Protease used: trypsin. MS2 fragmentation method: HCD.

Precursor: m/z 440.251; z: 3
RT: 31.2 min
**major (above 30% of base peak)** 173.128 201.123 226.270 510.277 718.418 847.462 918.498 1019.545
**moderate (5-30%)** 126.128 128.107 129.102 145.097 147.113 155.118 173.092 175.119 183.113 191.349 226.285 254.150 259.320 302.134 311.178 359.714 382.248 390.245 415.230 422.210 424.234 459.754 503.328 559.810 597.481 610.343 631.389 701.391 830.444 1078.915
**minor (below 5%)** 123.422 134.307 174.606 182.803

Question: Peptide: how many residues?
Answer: 12 residues in total.

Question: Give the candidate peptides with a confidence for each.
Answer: VTVTAESQLSKR, probability 99%

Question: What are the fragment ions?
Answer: [(145.10, "internal TA-CO"), (173.09, "internal TA"), (173.13, "a2+"), (175.12, "y1+"), (183.11, "b2-H2O+"), (201.12, "b2+"), (302.13, "internal TAE"), (359.71, "y6++"), (390.25, "y3+"), (415.23, "y7-H2O++"), (424.23, "y7++"), (459.75, "y8++"), (503.33, "y4+"), (510.28, "y9++"), (559.81, "y10++"), (631.39, "y5+"), (701.39, "y6-NH3+"), (718.42, "y6+"), (847.46, "y7+"), (918.50, "y8+"), (1019.55, "y9+")]

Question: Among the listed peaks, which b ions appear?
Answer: b2.